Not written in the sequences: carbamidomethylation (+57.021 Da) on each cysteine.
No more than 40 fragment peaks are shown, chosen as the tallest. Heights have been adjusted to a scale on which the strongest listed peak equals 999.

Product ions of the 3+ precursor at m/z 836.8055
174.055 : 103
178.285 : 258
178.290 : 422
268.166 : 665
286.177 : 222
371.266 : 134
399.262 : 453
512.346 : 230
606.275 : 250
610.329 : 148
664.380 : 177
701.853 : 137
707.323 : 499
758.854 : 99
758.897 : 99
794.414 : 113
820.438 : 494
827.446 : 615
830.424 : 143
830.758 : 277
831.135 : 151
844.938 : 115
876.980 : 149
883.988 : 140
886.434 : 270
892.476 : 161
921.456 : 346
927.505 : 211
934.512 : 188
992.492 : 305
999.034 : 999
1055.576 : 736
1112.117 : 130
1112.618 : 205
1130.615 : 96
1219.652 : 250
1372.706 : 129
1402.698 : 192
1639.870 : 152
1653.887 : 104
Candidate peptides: {"ATLLIE(me)TLPAVFQMDEILHALR": "35%"}
Measured neutral mass: 2507.395 Da
Marked peaks:
174.055 : 103 = ?
178.285 : 258 = ?
178.290 : 422 = ?
268.166 : 665 = b3-H2O
286.177 : 222 = b3
371.266 : 134 = a4
399.262 : 453 = b4
512.346 : 230 = b5
606.275 : 250 = ?
610.329 : 148 = ?
664.380 : 177 = ?
701.853 : 137 = ?
707.323 : 499 = ?
758.854 : 99 = ?
758.897 : 99 = ?
794.414 : 113 = ?
820.438 : 494 = y14++
827.446 : 615 = ?
830.424 : 143 = ?
830.758 : 277 = ?
831.135 : 151 = precursor-NH3+++
844.938 : 115 = ?
876.980 : 149 = y15++
883.988 : 140 = ?
886.434 : 270 = ?
892.476 : 161 = ?
921.456 : 346 = ?
927.505 : 211 = y16++
934.512 : 188 = ?
992.492 : 305 = ?
999.034 : 999 = y17++
1055.576 : 736 = y18++
1112.117 : 130 = y19++
1112.618 : 205 = y19++ M+1
1130.615 : 96 = ?
1219.652 : 250 = ?
1372.706 : 129 = y11
1402.698 : 192 = ?
1639.870 : 152 = y14
1653.887 : 104 = ?

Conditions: The analysed material came from Escherichia coli. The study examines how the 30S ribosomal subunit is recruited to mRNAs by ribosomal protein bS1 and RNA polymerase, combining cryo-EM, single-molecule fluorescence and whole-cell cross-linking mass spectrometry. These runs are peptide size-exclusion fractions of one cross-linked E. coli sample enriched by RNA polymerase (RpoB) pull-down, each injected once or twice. Recorded for this sample: fraction: peptide SEC fraction 6. Digestion was done with trypsin. The spectra come from Orbitrap Fusion Lumos, and fragmentation was by HCD.